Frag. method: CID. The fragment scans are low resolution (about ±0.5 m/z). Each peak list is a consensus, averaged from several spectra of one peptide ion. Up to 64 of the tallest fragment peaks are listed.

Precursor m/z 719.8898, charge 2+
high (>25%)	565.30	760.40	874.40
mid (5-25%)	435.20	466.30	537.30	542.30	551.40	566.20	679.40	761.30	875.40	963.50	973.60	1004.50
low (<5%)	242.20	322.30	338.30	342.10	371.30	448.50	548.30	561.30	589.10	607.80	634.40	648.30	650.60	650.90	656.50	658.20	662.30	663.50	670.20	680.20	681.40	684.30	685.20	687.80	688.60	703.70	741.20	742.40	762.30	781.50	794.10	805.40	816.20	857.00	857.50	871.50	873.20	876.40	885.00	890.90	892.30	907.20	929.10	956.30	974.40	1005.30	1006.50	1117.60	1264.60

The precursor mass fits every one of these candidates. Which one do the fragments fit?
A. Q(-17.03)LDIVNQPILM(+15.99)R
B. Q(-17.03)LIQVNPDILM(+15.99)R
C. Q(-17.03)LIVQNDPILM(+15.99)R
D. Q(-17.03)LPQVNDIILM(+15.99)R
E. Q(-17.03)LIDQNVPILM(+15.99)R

Chosen: B (Q(-17.03)LIQVNPDILM(+15.99)R). How many b and y ions match? 8 for A, 16 for B, 14 for C, 9 for D and 10 for E.

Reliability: 99%
Peak annotations:
  435.20 y3
  760.40 y6
  874.40 y7
  973.60 y8
  551.40 y9 2+
  607.80 y10 2+
  338.30 b3
  466.30 b4
  565.30 b5
  679.40 b6
  1004.50 b9
  1117.60 b10
  1264.60 b11
  742.40 y6-H2O
  542.30 y9-H2O 2+
  662.30 b6-NH3
  537.30 a5
  566.20 b5 13C
  761.30 y6 13C
  875.40 y7 13C
  974.40 y8 13C